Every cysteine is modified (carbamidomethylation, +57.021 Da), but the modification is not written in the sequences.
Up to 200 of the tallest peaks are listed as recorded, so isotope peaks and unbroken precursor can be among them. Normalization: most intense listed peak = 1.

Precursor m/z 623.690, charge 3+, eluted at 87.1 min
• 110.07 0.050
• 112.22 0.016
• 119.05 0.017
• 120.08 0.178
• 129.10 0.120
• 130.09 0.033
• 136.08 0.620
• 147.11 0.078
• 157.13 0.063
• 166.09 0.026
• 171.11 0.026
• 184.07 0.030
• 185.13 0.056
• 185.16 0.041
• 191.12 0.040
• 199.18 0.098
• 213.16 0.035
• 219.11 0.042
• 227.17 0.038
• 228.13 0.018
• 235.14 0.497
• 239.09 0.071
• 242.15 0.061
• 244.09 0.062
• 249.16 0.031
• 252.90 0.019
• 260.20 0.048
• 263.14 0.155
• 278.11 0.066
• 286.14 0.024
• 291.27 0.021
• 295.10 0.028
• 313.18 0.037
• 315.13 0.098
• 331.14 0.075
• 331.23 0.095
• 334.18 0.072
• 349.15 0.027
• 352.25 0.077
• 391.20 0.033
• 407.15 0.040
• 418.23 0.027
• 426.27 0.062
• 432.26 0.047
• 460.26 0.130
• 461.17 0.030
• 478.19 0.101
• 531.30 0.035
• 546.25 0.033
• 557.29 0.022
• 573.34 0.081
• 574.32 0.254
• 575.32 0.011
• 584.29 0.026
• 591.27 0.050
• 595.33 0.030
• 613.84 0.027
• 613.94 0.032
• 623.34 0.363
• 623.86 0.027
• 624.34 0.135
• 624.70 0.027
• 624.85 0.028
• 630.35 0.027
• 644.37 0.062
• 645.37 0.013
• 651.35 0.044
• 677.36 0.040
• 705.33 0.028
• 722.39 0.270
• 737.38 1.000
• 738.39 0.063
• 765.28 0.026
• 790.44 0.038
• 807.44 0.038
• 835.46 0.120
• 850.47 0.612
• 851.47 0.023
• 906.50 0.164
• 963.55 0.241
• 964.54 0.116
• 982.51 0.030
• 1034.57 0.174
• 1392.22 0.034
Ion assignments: 147.11: y(1) +K; 260.20: y(2) +L; 331.23: y(3) +A; 574.32: y(5) +NE; 737.38: y(6) +Y; 850.47: y(7) +I; 963.55: y(8) +L; 263.14: b(2) +YV; 334.18: b(3) +A; 651.35: b(6) +FLG; 722.39: b(7) +A; 906.50: b(9) +LA; 129.10: y(1)-H2O; 130.09: y(1)-NH3; 557.29: y(5)-NH3; 235.14: a(2); 157.13: internal AL-CO; 171.11: internal VA; 185.13: internal AL; 191.12: internal AF-CO; 199.18: internal LI-CO; 219.11: internal AF; 227.17: internal LI; 242.15: internal LGA; 244.09: internal NE; 278.11: internal YN; 313.18: internal GALA; 315.13: internal NEA; 391.20: internal IYN; 407.15: internal YNE; 478.19: internal YNEA; 120.08: imm. F; 136.08: imm. Y; 575.32: y(5)+i; 738.39: y(6)+i; 851.47: y(7)+i
Sequence: YVAFLGALALIYNEALK, 0.99
Chemical formula: C91H141N19O23
Theoretical neutral mass: 1868.0448 Da
Explained intensity: 68%
Bond coverage: 11 of 16
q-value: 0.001
Protein match: Protein S100-A6 (S100a6, P14069)
Location: 73-89
Precursor neutral mass: 1868.048 Da
Order taken from the database: Y1-V2, F4-G6, L8-A9, N13-E14

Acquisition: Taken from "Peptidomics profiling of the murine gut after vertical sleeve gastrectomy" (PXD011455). The material is from Mus musculus. Experimental condition: extract: 80% acetonitrile supernatant, HLB solid phase extraction, reduced and alkylated peptides. No protease was added before measurement. The measurements were made on Q Exactive.